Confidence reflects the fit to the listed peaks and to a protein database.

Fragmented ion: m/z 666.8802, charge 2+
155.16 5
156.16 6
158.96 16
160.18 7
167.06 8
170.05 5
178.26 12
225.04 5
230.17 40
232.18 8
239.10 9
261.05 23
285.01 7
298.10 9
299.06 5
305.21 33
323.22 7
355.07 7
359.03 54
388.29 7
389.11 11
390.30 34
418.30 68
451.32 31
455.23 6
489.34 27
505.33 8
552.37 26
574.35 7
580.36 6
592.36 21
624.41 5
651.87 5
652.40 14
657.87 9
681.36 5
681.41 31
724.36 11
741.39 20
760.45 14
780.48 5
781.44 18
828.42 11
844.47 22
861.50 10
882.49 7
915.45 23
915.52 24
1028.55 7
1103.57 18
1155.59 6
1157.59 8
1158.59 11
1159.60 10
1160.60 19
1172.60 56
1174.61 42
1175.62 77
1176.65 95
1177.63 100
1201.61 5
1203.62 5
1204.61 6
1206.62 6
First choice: [TMTpro]-LSSPATLN[Ammonia-loss]SR
Assignment confidence: 0.60
Competing matches: -
Peak annotations: 741.39 is y7; 828.42 is y8; 915.45 is y9; 418.30 is b1; 505.33 is b2; 592.36 is b3; 760.45 is b5; 861.50 is b6; 455.23 is y4-NH3; 724.36 is y7-NH3; 574.35 is b3-H2O; 390.30 is a1; 657.87 is precursor-H2O^2+; 305.21 is cleaved tag

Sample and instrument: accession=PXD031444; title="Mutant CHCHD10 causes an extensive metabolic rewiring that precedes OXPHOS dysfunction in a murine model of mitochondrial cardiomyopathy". This sample is of Mus musculus origin. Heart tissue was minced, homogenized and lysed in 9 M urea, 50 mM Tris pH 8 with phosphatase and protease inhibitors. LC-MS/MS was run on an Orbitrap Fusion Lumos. The sample: material: heart. Digestion enzyme: trypsin. Instrument used: Orbitrap Fusion Lumos. Fragmentation used: HCD.